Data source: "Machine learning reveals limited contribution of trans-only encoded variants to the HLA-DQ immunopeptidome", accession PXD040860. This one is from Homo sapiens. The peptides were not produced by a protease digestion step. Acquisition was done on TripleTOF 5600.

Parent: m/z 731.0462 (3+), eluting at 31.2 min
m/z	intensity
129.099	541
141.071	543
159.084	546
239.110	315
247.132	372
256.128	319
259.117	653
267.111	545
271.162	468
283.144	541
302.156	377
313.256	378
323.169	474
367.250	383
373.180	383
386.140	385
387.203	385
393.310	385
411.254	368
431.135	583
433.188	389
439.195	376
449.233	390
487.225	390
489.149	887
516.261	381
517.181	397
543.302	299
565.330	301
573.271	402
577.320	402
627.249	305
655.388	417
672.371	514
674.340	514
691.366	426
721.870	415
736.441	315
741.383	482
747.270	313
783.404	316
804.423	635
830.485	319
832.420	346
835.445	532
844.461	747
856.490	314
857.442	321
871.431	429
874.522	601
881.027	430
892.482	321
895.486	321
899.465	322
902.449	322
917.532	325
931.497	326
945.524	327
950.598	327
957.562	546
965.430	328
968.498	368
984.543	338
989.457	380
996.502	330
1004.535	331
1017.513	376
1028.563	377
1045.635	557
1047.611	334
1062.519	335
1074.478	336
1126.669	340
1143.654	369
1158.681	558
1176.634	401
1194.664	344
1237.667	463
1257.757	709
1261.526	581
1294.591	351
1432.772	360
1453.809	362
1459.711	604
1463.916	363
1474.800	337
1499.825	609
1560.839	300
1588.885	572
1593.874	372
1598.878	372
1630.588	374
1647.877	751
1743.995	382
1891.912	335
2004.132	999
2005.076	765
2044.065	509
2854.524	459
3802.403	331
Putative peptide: ADDELSFKRGDILKVLNEE
Confidence: almost certain, 99%
Mods: none
Elemental formula: C95H155N25O34
Precursor error: -0.0 ppm
Explained intensity: 19%
Bonds covered: 10 of 18
Taxon: Homo sapiens
Observed mass: 2190.117 Da
Residues whose order the peaks leave open: A1-D2, F7-R9, G10-D11, L13-K14, V15-E18
Interpreted peaks:
  844.461 y7
  957.562 y8
  565.330 y10^2+
  1560.839 y13
  1647.877 y14
  881.027 y15^2+
  945.524 y16^2+
  2005.076 y17
  431.135 b4
  1062.519 b9
  674.340 b12^2+
  1588.885 b14
  2044.065 b18
  1743.995 y15-17
  721.870 b13-18^2+
  835.445 b15-18^2+
  892.482 b16-17^2+